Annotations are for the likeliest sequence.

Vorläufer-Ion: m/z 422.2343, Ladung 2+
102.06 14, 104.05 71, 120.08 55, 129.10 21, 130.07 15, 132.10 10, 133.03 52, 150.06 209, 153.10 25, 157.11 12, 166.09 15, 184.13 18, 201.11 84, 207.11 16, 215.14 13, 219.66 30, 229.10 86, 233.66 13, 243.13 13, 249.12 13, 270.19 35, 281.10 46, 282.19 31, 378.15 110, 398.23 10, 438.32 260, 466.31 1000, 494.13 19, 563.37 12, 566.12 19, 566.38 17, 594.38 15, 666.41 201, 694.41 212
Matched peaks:
| m/z | ion |
|---|---|
| 150.06 | y1+ +M |
| 281.10 | y2+ +M |
| 378.15 | y3+ +P |
| 270.19 | b2+ +RL |
| 466.31 | b4+ +PV |
| 233.66 | b4++ |
| 563.37 | b5+ +P |
| 282.19 | b5++ |
| 694.41 | b6+ +M |
| 438.32 | a4+ |
| 666.41 | a6+ |
| 201.11 | internal PM-CO |
| 229.10 | internal PM |
| 104.05 | immonium M |
Best match: RLPVPMM, probable
Modifications: none
Elemental formula: C37H66N10O8S2
Monoisotopic mass: 842.4507 Da
Share of listed intensity explained: 86%
Cleavages seen: 4 of 6
Specificity: one end was not made by the enzyme

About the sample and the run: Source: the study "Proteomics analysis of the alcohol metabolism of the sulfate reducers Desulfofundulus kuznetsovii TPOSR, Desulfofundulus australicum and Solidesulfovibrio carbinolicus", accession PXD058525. Experimental condition: organism: Desulfofundulus kuznetsovii; strain: TPOSR; material: cells; genotype: wild type; treatment: electron donor: lactate (control); dose: 20 mM; time: mid-exponential phase; setting: 55 °C. The peptides result from digestion with trypsin. Which instrument and fragmentation? Orbitrap Exploris 480 and HCD.